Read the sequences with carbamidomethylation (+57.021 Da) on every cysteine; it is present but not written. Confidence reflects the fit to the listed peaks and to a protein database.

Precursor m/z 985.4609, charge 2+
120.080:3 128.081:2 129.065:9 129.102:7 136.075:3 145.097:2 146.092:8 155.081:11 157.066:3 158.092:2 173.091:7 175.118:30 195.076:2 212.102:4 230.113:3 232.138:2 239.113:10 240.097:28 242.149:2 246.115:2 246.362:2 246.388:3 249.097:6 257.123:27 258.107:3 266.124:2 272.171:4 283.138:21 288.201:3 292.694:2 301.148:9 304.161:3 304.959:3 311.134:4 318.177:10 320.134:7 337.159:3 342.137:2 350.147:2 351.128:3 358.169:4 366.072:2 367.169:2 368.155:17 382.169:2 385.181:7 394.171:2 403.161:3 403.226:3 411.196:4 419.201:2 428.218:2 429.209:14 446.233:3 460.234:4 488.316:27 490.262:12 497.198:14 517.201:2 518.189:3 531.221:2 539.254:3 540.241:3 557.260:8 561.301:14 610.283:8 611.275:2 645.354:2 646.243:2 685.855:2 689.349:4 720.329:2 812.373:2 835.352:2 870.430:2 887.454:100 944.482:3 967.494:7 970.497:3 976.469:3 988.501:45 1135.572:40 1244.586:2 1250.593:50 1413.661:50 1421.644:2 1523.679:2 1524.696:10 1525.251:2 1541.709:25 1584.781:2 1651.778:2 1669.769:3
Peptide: ATQQQYDFTPTQASVER 0.99
Modified residues: none; Elemental formula: C84H128N24O31; Error: -5.3 ppm; Matched intensity: 68%; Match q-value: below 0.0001; From protein: DNA-dependent protein kinase catalytic subunit (Prkdc, P97313); Order taken from the database: A1-T2, P10-T11
Explained peaks:
887.454 → y(8)+
1413.661 → y(12)+
1250.593 → y(11)+
988.501 → y(9)+
1135.572 → y(10)+
175.118 → y(1)+
257.123 → internal QQ
1541.709 → y(13)+
283.138 → b(3)-H2O+
429.209 → b(4)+
561.301 → y(5)+
490.262 → y(4)+
155.081 → b(2)-H2O+
1524.696 → y(13)-NH3+
301.148 → b(3)+
557.260 → b(5)+
385.181 → internal QQQ
173.091 → b(2)+
212.102 → internal TQ-H2O
689.349 → y(6)+
411.196 → b(4)-H2O+
358.169 → internal TQQ
304.161 → y(2)+
1669.769 → y(14)+
136.075 → imm. Y
120.080 → imm. F
539.254 → b(5)-H2O+
540.241 → b(5)-NH3+
230.113 → internal TQ
403.226 → y(3)+
976.469 → p-H2O++
970.497 → y(9)-H2O+
835.352 → b(7)+
870.430 → y(8)-NH3+
1523.679 → y(13)-H2O+
1651.778 → y(14)-H2O+
158.092 → y(1)-NH3+
720.329 → b(6)+
145.097 → a(2)+

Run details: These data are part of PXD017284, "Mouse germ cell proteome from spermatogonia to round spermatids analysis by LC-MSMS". The sample was sourced from Mus musculus. Recorded for this sample: material: male germ cells; fraction: fraction 1. Enzymatic digestion was performed using trypsin. MS2 spectra: HCD, acquired on Q Exactive HF.